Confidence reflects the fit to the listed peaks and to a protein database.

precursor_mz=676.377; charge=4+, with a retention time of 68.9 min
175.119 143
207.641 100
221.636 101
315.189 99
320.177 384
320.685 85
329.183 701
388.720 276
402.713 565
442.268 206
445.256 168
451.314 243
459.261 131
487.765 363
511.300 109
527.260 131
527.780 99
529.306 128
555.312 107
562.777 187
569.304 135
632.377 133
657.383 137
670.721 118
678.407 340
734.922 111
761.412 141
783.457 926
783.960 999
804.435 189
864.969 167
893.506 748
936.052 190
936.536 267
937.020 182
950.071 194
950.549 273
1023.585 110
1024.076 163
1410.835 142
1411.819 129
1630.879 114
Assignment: (+304.21)-HSQFIGYPITLYLEK(+304.21)ER
Confidence: about even, 50%
Close rivals: (+304.21)-HSQFLGYPITLYLEK(+304.21)ER [about even, 50%]
Measured neutral mass: 2701.479 Da
What each peak is under the best match:
ion	m/z
y10^2+ M+1	783.96
y10^2+	783.46
y12^2+	893.51
b3^2+	329.18
b4^2+	402.71
b3-H2O^2+	320.18
b6^2+	487.77
y8^2+	678.41
b1	442.27
b4	804.44
y1	175.12
b7^2+	569.30
b5^2+	459.26
b2	529.31
y14^2+	1023.59
b2-H2O	511.30
b1^2+	221.64

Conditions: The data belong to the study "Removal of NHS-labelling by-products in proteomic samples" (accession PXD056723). Organisms in this study: Homo sapiens and Bos taurus. Tryptic digests labelled with TMTpro, quenched/treated with Tris, hydroxylamine or methylamine (or methanol, ammonium hydroxide for protein mix, 3 h); channels pooled and phosphopeptides enriched with magnetic Zr IMAC beads; LC-MS/MS on Orbitrap Ascend. The sample: strain: Expi293; material: cell line tryptic peptides; treatment: Tris quench. Proteolysis: trypsin. Data were collected with HCD fragmentation on Orbitrap Ascend.